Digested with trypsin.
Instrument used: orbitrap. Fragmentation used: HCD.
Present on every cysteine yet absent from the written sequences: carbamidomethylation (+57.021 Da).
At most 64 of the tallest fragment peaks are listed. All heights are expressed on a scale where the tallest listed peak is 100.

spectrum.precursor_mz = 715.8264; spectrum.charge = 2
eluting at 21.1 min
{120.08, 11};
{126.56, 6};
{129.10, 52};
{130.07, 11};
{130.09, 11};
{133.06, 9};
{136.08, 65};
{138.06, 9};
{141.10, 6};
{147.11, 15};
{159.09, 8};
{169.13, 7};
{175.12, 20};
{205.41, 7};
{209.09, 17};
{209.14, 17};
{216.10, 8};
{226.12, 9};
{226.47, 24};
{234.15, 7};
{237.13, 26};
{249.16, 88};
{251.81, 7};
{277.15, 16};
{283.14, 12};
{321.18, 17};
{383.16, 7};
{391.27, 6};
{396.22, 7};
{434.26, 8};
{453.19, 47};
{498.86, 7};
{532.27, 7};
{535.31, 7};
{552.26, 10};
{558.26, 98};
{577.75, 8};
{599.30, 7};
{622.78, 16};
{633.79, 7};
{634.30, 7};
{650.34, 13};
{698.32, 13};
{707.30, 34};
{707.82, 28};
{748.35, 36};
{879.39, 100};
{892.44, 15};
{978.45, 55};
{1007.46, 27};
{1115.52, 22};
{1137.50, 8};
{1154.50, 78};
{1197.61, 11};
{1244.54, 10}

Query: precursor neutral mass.
1429.638 Da, obtained as 2 × (m/z − 1.00728).

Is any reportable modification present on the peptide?
No modifications to list.

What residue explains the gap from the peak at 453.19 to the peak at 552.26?
The match is valine (V): gap 99.07, residue mass 99.07.

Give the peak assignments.
175.12 -> y1+, 532.27 -> y4+, 748.35 -> y6+, 879.39 -> y7+, 978.45 -> y8+, 1115.52 -> y9+, 558.26 -> y9++, 1244.54 -> y10+, 622.78 -> y10++, 453.19 -> b3+, 552.26 -> b4+, 707.30 -> prec-NH3++, 159.09 -> imm(W)

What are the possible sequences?
WEHVMSEEVER (confidence 0.90)

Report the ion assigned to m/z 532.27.
m/z 532.27 corresponds to y4+, i.e. the last 4 residues (EVER), charge 1+.

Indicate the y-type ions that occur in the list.
y1, y4, y6, y7, y8, y9 and y10.